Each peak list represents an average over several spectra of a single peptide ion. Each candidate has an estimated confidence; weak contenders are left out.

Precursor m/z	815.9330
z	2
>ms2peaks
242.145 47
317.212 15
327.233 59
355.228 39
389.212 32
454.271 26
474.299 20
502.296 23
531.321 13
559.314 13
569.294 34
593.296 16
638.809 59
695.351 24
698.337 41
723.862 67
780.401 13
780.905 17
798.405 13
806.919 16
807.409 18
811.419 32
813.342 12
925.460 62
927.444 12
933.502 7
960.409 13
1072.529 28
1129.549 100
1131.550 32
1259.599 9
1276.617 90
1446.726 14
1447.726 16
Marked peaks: 317.212: y3 +IGK; 454.271: y4 +H; 569.294: y5 +D; 698.337: y6 +E; 811.419: y7 +L; 925.460: y8 +N; 1072.529: y9 +F; 1129.549: y10 +G; 1276.617: y11 +F; 638.809: y11 2+; 695.351: y12 2+ +I; 1446.726: y13 +G; 723.862: y13 2+; 780.401: y14 2+ +I; 242.145: b3 +AIG; 355.228: b4 +I; 502.296: b5 +F; 559.314: b6 +G; 933.502: b9 +FNL; 1259.599: y11-NH3; 327.233: a4; 474.299: a5; 531.321: a6; 806.919: precursor-H2O 2+; 807.409: precursor-NH3 2+; 780.905: y14 2+ M+1; 1447.726: y13 M+1
Call: AIGIFGFNLEDHIGK, probability 0.99
Backbone bonds with an ion: 12 of 14
Order not fixed by the main ion series: I13-K15

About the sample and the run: Species: Zea mays. Fragmentation technique: CID.